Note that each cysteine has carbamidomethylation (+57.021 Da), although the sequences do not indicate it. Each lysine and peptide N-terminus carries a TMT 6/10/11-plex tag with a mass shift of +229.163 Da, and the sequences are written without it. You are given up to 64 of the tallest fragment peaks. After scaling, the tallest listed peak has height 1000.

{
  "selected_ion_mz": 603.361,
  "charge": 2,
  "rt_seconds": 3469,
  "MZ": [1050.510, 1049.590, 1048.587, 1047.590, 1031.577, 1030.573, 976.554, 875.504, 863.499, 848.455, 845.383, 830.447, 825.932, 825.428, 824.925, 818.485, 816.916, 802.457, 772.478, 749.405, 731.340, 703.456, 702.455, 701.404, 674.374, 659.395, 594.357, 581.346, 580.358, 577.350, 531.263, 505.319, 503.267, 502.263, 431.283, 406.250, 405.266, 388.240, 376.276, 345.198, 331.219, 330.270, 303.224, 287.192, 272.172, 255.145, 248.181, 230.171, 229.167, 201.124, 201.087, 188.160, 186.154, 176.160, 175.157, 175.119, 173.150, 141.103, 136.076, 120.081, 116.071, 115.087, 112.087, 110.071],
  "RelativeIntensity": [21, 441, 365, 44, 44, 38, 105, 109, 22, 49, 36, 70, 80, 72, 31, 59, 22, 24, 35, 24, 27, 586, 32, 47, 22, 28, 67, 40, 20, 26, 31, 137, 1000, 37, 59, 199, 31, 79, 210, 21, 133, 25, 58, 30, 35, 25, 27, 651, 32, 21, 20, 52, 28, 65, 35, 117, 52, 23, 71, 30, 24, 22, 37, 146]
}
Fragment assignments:
- y1+ +K, 376.276
- y2+ +E, 505.319
- y4+ +VV, 703.456
- y5+ +N[+0.9840], 818.485
- y6+ +G, 875.504
- b1+ +T, 331.219
- b2+ +G, 388.240
- b3+ +N[+0.9840], 503.267
- b5+ +VV, 701.404
- b6+ +E, 830.447
- a1+, 303.224
- a6+, 802.457
- precursor-H2O++, 594.357
- cleaved tag, 230.171
Candidate: TGN[+0.9840]VVEK - 99%
Elemental formula: C47[13C]8H94N10[15N]2O17; Explained intensity: 53%; Source protein: Elongation factor P (efp, Q54760); Position in protein: 46-52; Taxon: Synechococcus elongatus

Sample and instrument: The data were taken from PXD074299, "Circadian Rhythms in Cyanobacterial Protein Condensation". Material from Synechococcus elongatus PCC 7942 = FACHB-805 was analysed. Sample details: strain: PCC 7942; time: dawn; extract: insoluble pellet fraction. Digestion protease: trypsin. Instrument = Orbitrap Fusion Lumos; fragmentation = HCD.